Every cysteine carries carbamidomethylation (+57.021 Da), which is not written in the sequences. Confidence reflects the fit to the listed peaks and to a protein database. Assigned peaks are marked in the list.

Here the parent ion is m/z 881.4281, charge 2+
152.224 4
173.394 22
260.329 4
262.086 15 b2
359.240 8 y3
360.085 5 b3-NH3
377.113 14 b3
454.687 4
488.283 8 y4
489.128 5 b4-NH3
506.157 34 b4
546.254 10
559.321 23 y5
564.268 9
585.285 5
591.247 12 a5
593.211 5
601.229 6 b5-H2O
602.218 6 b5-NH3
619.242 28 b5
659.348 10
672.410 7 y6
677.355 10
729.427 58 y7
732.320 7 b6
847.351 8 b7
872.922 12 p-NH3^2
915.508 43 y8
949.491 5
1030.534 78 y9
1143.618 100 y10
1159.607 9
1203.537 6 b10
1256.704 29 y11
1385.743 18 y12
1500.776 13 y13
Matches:
* M(+15.99)NDEILDWGIAELAR: 0.99
Theoretical neutral mass: 1760.8403 Da | Matched intensity: 85% | Bond coverage: 11 of 14 | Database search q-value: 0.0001 | Organism: Ferrimicrobium acidiphilum | Residues the ladder does not order: M1-N2, L13-R15

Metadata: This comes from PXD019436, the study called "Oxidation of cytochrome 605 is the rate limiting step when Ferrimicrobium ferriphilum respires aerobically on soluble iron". organism=Ferrimicrobium acidiphilum DSM 19497. Proteins were proteolysed with trypsin. Instrument used: Orbitrap Fusion. Fragmentation used: HCD.